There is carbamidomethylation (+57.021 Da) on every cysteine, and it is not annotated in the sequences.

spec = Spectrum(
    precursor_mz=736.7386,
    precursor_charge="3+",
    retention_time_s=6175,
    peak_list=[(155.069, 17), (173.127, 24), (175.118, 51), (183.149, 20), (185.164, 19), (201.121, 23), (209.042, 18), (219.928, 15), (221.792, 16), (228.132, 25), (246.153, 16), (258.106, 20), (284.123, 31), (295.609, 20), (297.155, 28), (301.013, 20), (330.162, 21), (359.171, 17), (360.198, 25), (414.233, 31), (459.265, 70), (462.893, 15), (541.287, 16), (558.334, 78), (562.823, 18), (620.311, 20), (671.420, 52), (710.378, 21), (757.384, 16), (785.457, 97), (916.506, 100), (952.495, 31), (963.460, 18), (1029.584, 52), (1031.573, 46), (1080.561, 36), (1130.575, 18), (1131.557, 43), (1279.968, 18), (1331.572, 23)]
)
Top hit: VKADPAQLEQVLMNLVVNAR
P(correct): 99%
Modified residues: none
Formula: C96H166N28O29S
Precursor mass error: -7.1 ppm
Matched intensity: 63%
Bonds covered: 13 of 19
Taxon: Nitrospira moscoviensis
Peaks accounted for: 916.506 (y(8)), 785.457 (y(7)), 558.334 (y(5)), 459.265 (y(4)), 1029.584 (y(9)), 671.420 (y(6)), 175.118 (y(1)), 1080.561 (b(10)), 284.123 (int(ADP)), 952.495 (b(9)), 414.233 (b(4)), 297.155 (int(PAQ)), 228.132 (int(QV)), 360.198 (y(3)), 710.378 (b(7)), 258.106 (int(EQ)), 359.171 (int(LMN)), 246.153 (y(2))

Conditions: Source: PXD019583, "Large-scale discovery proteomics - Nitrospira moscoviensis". Species sampled: Nitrospira moscoviensis. Sample conditions: run type: fraction series; strain: M-1; genome: NZ_CP011801.1; material: cells; medium: NOB mineral salts medium with nitrite; setting: membrane bioreactor, steady state; extract: soluble protein fraction, high pH reversed-phase fractionated; fraction: high pH fraction 7. Digested with trypsin. Instrument for these spectra: Q Exactive.